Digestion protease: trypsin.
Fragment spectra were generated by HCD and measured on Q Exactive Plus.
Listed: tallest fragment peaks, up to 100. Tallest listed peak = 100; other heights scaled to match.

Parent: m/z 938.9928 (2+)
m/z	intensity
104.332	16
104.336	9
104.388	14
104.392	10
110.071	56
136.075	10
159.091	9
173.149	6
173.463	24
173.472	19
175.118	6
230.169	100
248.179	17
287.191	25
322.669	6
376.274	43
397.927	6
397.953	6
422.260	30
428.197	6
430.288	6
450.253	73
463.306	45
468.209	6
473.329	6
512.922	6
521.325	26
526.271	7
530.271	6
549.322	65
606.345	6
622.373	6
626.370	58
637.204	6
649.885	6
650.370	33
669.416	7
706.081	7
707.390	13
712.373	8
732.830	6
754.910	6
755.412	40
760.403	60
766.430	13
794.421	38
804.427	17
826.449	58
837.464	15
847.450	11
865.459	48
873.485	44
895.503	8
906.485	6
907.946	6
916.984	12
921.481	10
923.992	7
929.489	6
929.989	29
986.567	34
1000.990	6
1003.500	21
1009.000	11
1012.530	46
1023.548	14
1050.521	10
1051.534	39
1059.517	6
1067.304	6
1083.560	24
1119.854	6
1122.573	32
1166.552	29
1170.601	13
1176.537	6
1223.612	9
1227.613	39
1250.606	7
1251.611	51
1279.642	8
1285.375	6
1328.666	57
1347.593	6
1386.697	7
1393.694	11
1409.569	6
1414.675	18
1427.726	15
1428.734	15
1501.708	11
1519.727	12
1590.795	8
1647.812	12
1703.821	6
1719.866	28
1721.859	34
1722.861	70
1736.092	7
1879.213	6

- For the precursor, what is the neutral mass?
  Using (m/z − 1.00728) × 2, the mass is 1875.971 Da.

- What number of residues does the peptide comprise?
  13 residues.

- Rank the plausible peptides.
    [TMT6plex]-GYVTGSAWAEYSK[TMT6plex] | 99%

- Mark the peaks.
  imm Y at 136.075, imm W at 159.091, cleaved tag at 230.169, b1 at 287.191, y1 at 376.274, a2 at 422.260, b2 at 450.253, y2 at 463.306, a3 at 521.325, b3 at 549.322, a4 at 622.373, y3 at 626.370, b4 at 650.370, b5 at 707.390, y4 at 755.412, a6 at 766.430, b6 at 794.421, y5 at 826.449, a7 at 837.464, b7-H2O at 847.450, b7 at 865.459, p-H2O²⁺ at 929.989, y6 at 1012.530, a8 at 1023.548, b8 at 1051.534, y7 at 1083.560, b9 at 1122.573, y8 at 1170.601, y9 at 1227.613, b10 at 1251.611, y10 at 1328.666, b11 at 1414.675, y11 at 1427.726, y11+i at 1428.734, b12 at 1501.708, y12 at 1590.795

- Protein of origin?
  Phosphoribosylaminoimidazole-succinocarboxamide synthase (CTHT_0064510, G0SEP7, Chaetomium thermophilum), residues 112 to 124.

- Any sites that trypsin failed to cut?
  No.

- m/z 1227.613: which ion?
  The signal at m/z 1227.613 corresponds to y9, namely the last 9 residues (GSAWAEYSK), charge 1+.

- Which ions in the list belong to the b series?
  b1, b2, b3, b4, b5, b6, b7, b8, b9, b10, b11 and b12.